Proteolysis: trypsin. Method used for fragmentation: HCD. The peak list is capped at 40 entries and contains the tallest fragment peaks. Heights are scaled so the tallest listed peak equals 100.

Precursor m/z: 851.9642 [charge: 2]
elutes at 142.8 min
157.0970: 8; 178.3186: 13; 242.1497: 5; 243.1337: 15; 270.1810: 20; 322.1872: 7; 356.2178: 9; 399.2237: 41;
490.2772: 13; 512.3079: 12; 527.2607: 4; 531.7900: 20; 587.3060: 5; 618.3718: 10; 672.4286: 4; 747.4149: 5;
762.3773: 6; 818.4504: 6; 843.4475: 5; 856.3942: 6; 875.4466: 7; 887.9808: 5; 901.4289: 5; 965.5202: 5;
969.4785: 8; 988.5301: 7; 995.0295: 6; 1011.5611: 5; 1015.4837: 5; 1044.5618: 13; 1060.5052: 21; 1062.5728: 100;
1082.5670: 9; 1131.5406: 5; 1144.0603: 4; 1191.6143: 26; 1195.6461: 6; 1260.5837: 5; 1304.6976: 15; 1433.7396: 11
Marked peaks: {"y2 +FR": 322.1872, "y4 +PA": 490.2772, "y5 +K": 618.3718, "y6 +E": 747.4149, "y7 +A": 818.4504, "y8 +F": 965.5202, "y9 +P": 1062.5728, "y9^2": 531.7900, "y10 +E": 1191.6143, "y11 +L": 1304.6976, "y12 +E": 1433.7396, "b1 +(carb)-L": 157.0970, "b2 +I": 270.1810, "b3 +E": 399.2237, "b4 +L": 512.3079, "y9-H2O": 1044.5618, "y10-H2O^2": 587.3060, "b10-H2O": 1195.6461, "parent-NH3^2": 843.4475, "int(IE)": 243.1337, "int(IEL)": 356.2178}
Possible peptides:
#1 (carb)-LIELEPFAEKPAFR (possible, 45%)
#2 (carb)-LLELEPFAEKPAFR (possible, 45%)
Leucine and isoleucine cannot be told apart here.
Precursor neutral mass: 1701.914 Da